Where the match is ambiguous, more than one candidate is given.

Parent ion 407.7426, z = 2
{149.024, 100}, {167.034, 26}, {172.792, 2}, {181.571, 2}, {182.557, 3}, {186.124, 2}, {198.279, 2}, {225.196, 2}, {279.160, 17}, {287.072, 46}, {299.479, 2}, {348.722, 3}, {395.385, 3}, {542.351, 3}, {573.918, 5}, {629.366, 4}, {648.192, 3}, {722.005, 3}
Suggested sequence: no peptide assigned
Observed mass: 813.471 Da

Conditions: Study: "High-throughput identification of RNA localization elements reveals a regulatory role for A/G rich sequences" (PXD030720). The sample was prepared from Mus musculus. The sample: material: RNA pull-down eluate from differentiated neuronal cell lysate; extract: desthiobiotinylated RNA affinity purification. Digestion of the proteins employed trypsin. Source instrument: Q Exactive HF. These are deconvoluted peaks, so an ion of higher charge, the precursor included, can appear at its 1+ m/z.